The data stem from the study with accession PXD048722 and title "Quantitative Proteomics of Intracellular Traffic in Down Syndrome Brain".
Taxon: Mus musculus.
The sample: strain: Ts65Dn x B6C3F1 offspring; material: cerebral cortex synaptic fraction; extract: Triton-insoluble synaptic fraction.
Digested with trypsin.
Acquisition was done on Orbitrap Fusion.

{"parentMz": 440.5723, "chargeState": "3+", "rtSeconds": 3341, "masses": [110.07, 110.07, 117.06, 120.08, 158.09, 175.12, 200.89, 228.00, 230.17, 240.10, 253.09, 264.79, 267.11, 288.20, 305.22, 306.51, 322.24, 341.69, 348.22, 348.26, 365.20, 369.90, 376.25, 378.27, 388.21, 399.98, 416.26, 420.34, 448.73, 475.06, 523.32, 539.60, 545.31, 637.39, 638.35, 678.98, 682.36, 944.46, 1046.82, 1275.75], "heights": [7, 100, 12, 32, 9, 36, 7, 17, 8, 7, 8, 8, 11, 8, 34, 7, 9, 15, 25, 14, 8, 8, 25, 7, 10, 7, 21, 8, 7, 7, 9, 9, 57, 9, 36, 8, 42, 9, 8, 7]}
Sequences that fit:
  (tmtpro)-AFDHEQLR: 0.70
  (tmtpro)-AFDHEQIR: 0.25
Leucine and isoleucine cannot be told apart here.
Precursor neutral mass: 1318.695 Da
Peak assignments, assuming the first: 110.07 [imm. H]; 120.08 [imm. F]; 158.09 [y1-NH3]; 175.12 [y1]; 253.09 [int. DH]; 267.11 [int. HE]; 288.20 [y2]; 305.22 [intact tag]; 341.69 [y5 2+]; 348.26 [a1]; 376.25 [b1]; 388.21 [b4 2+]; 416.26 [y3]; 523.32 [b2]; 545.31 [y4]; 638.35 [b3]; 682.36 [y5]; 944.46 [y7]